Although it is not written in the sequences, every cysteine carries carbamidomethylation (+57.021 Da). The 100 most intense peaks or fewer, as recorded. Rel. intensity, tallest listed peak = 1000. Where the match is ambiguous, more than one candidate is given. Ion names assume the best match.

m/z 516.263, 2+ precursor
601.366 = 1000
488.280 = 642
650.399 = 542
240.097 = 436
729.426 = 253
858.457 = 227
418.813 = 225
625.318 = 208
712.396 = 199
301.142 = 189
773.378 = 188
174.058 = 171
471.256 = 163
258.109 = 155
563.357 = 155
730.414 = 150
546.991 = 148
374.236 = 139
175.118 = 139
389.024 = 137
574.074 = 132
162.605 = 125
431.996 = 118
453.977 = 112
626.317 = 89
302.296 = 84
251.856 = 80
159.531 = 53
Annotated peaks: y3 +NIK 374.236 | y4 +N 488.280 | y5 +I 601.366 | y6 +Q 729.426 | y7 +E 858.457 | b1 +[+42.0106]-M 174.058 | y4-NH3 471.256 | y6-NH3 712.396 | internal-EQ-H2O 240.097 | internal-EQ 258.109
Suggested sequence: [+42.0106]-MEQINNIK [99%]
Modifications: acetylation on the N-terminus
Explained intensity: 54%
Bonds covered: 5 of 7
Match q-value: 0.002

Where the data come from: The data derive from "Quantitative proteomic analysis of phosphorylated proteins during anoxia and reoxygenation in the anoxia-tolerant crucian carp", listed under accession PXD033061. Source species: Carassius carassius. Recorded for this sample: material: brain; extract: phosphopeptides (TiO2 enrichment). Proteolytic enzyme: trypsin. Instrument used: Q Exactive.